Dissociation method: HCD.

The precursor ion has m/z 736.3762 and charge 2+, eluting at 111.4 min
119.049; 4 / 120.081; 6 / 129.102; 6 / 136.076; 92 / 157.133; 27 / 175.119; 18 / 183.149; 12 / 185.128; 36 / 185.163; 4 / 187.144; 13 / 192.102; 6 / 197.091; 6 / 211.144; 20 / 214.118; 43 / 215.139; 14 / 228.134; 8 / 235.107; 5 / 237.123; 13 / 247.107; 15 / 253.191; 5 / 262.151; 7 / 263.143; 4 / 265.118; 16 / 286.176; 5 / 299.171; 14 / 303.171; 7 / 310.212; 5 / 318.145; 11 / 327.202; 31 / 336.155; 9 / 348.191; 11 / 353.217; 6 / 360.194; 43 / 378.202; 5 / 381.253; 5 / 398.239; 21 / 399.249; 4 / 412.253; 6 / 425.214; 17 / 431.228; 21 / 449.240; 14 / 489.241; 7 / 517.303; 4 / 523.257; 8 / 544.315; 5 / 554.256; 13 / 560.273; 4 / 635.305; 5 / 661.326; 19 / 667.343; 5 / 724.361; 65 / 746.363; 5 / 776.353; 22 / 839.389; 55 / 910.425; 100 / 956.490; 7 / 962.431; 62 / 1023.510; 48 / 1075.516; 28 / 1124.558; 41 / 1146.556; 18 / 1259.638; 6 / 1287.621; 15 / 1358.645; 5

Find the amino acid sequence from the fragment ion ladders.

The 2+ precursor ion, m/z 736.3762, has neutral mass 1470.738 Da.

Stepping through the y ions from the C-terminus, beginning from water plus a proton (19.018):
y1 175.119: +156.101 = R
y2 262.151: +87.032 = S
y3 425.214: +163.063 = Y
y4 554.256: +129.042 = E
y5 667.343: +113.087 = L/I
y6 724.361: +57.018 = G
y7 839.389: +115.028 = D
y8 910.425: +71.036 = A
y9 1023.510: +113.085 = L/I
y10 1124.558: +101.048 = T
y11 1287.621: +163.063 = Y
y12 1358.645: +71.024 = A
Spacing between the final y ion and MH+: 113.10 = L/I

From the N-terminus, the b series, with one proton (1.007) as its origin:
b2 185.128: +184.121 = a gap that may be A + L/I (this step gives no order)
b3 348.191: +163.063 = Y
b4 449.240: +101.049 = T

Spectrum assigned to LAYTLADGLEYSR (calc. 1470.735 Da). The masses do not tell L from I, so that choice is not read from the ladders.

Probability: 99%
Assignments: 136.076 is imm. Y, 157.133 is a2+, 175.119 is y1+, 185.128 is b2+, 187.144 is internal-TL-CO, 215.139 is internal-TL, 235.107 is internal-AY, 237.123 is internal-YT-CO, 247.107 is internal-YT-H2O, 262.151 is y2+, 265.118 is internal-YT, 286.176 is internal-TLA, 318.145 is internal-AYT-H2O, 336.155 is internal-AYT, 348.191 is b3+, 360.194 is internal-YTL-H2O, 378.202 is internal-YTL, 425.214 is y3+, 431.228 is b4-H2O+, 449.240 is b4+, 544.315 is b5-H2O+, 554.256 is y4+, 635.305 is y11-H2O++, 667.343 is y5+, 724.361 is y6+, 839.389 is y7+, 910.425 is y8+, 1023.510 is y9+, 1124.558 is y10+, 1287.621 is y11+, 1358.645 is y12+